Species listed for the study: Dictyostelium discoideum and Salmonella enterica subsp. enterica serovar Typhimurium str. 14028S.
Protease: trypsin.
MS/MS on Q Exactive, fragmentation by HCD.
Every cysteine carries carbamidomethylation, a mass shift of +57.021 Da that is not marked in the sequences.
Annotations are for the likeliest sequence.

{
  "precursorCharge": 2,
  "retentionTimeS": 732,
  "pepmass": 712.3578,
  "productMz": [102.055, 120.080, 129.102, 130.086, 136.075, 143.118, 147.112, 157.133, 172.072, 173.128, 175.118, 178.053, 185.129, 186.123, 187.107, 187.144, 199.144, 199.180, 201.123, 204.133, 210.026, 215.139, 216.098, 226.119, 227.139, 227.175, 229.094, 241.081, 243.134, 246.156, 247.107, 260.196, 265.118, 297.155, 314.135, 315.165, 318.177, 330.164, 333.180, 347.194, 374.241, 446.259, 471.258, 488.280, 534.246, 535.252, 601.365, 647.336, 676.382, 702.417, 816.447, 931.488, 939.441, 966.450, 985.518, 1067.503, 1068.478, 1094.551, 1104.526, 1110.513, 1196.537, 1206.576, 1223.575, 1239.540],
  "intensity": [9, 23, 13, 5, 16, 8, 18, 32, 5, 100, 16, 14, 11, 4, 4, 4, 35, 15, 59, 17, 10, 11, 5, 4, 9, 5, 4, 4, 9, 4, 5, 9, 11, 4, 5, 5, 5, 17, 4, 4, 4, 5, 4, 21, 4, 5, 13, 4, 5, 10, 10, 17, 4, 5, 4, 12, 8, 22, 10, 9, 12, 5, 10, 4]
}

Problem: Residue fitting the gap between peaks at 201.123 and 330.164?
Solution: Between the peaks lies a gap of 129.041, matching glutamate (E), for which the residue mass is 129.043.

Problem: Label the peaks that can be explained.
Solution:
y(1)+ +K	147.112
y(2)+ +I	260.196
y(3)+ +N	374.241
y(4)+ +N	488.280
y(5)+ +I	601.365
y(6)+ +T	702.417
y(7)+ +N	816.447
y(8)+ +D	931.488
y(9)+ +Y	1094.551
y(10)+ +E	1223.575
b(2)+ +SL	201.123
b(3)+ +E	330.164
y(1)-H2O+	129.102
y(1)-NH3+	130.086
y(4)-NH3+	471.258
y(10)-NH3+	1206.576
a(2)+	173.128
internal TI-CO	187.144
internal TI	215.139
internal NT	216.098
internal NN	229.094
internal LE	243.134
E immonium	102.055
Y immonium	136.075

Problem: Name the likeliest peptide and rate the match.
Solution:
* SLEYDNTINNIK (prob. 99%)